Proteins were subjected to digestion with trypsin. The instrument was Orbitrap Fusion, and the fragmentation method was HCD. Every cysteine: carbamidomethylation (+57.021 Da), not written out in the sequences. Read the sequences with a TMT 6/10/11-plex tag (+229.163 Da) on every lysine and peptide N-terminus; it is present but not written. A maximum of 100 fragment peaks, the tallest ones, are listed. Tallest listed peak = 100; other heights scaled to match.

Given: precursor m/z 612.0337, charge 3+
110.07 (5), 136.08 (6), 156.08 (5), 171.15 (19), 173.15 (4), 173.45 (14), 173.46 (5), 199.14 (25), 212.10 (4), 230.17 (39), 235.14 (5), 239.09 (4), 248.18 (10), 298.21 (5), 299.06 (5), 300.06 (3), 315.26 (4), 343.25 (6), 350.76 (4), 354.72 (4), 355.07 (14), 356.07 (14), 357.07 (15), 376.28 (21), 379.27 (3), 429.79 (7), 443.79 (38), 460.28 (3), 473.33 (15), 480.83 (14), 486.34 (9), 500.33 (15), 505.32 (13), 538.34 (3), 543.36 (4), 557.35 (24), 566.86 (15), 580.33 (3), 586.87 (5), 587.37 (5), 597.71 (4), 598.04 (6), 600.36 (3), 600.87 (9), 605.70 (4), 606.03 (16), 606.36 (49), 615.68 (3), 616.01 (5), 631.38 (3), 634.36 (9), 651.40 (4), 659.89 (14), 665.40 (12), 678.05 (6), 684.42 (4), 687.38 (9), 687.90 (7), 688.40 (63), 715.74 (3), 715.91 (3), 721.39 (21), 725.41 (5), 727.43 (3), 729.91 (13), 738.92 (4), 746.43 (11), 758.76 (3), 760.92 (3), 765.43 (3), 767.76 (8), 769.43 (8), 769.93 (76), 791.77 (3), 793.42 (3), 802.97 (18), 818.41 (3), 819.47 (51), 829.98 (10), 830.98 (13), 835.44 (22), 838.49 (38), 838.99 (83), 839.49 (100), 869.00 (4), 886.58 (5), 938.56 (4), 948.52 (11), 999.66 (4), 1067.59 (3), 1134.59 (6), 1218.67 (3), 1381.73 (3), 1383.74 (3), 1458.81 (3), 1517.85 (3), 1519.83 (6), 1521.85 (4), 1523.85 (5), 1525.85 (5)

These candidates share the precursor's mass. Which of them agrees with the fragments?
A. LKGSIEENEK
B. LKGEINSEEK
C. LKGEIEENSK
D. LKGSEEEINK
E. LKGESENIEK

B, peptide LKGEINSEEK. Matched b and y fragment ions: 10 for A, 20 for B, 14 for C, 8 for D and 13 for E.

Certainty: 99%
Assigned peaks: 376.28 = y1; 505.32 = y2; 634.36 = y3; 721.39 = y4; 835.44 = y5; 948.52 = y6; 1134.59 = y8; 746.43 = y9++; 343.25 = b1; 350.76 = b2++; 379.27 = b3++; 886.58 = b4; 443.79 = b4++; 999.66 = b5; 500.33 = b5++; 557.35 = b6++; 600.87 = b7++; 665.40 = b8++; 1458.81 = b9; 729.91 = b9++; 818.41 = y5-NH3; 315.26 = a1; 606.03 = prec-H2O+++; 606.36 = prec-NH3+++; 230.17 = whole tag